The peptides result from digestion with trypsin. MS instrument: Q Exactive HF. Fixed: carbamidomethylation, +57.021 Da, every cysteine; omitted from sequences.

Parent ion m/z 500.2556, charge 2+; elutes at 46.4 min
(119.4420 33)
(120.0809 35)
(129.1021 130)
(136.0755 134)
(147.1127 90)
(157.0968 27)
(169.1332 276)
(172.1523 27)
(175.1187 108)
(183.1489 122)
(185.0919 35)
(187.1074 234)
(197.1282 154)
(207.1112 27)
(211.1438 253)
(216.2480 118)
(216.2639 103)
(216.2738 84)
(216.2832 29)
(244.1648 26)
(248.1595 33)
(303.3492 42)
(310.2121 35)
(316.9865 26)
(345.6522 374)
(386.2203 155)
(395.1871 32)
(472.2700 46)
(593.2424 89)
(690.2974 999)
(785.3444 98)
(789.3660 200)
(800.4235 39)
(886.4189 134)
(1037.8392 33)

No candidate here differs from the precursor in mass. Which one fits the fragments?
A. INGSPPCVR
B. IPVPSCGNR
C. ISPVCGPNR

Option B.

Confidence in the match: 99%
Fragment assignments: 157.0968 is internal PS-CO | 169.1332 is internal PV-CO | 175.1187 is y(1)+ | 183.1489 is a(2)+ | 185.0919 is internal PS | 197.1282 is internal PV | 211.1438 is b(2)+ | 310.2121 is b(3)+ | 345.6522 is y(6)++ | 395.1871 is y(7)++ | 593.2424 is y(5)+ | 690.2974 is y(6)+ | 789.3660 is y(7)+ | 886.4189 is y(8)+